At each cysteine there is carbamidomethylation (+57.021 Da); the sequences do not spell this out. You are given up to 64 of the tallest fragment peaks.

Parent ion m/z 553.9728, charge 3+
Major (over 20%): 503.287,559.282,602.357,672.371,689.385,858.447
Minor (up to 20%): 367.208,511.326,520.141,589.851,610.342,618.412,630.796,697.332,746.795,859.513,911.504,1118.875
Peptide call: KAQGSSIEGISVVQEK 90%
Modified residues: none; Precursor mass error: +7.6 ppm; Backbone bonds with an ion: 6 of 15; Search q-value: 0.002; Precursor neutral mass: 1658.897 Da
Marked peaks: 689.385 = y6; 858.447 = b9; 503.287 = y4; 602.357 = y5; 559.282 = b6; 672.371 = b7; 367.208 = b4-H2O

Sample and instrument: The biological source of the sample is Arabidopsis thaliana. The sample: strain: Col-0; time: 2.5 weeks growth; medium: soil, 16 hour photoperiod. The peptides result from digestion with trypsin. Instrument = Q Exactive.